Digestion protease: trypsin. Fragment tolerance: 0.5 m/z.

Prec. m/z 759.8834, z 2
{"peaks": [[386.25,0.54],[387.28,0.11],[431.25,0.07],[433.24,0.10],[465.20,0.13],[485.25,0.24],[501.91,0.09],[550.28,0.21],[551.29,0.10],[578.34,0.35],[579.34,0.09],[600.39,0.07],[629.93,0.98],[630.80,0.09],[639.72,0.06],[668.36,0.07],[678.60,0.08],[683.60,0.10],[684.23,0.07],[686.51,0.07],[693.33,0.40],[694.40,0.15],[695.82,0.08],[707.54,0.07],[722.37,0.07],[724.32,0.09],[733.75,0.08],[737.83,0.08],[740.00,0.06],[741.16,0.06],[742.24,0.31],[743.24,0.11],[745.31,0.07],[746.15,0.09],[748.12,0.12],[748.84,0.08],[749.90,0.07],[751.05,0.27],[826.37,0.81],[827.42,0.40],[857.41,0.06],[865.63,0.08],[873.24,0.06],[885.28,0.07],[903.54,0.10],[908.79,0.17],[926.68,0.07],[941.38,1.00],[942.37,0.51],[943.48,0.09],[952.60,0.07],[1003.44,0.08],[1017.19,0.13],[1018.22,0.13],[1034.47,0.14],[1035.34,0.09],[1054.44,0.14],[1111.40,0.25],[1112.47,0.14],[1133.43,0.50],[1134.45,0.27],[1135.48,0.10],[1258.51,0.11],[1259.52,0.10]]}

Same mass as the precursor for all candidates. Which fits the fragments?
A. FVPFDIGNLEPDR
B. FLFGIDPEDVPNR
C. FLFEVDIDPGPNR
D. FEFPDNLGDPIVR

Answer: B (FLFGIDPEDVPNR). Tally of matched b and y ions: 4 for A, 15 for B, 7 for C and 4 for D.

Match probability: 99%
Peak labels: y3 = 386.25, y3 isotope = 387.28, b4 = 465.20, y4 = 485.25, a5 = 550.28, b5 = 578.34, b5 isotope = 579.34, y5 = 600.39, y11++ = 629.93, y12++ = 686.51, b6 = 693.33, b6 isotope = 694.40, parent-H2O++ = 751.05, y7 = 826.37, y7 isotope = 827.42, y8 = 941.38, y8 isotope = 942.37, b9 = 1034.47, b9 isotope = 1035.34, y9 = 1054.44, y10 = 1111.40, y10 isotope = 1112.47, b10 = 1133.43, b10 isotope = 1134.45, y11 = 1258.51, y11 isotope = 1259.52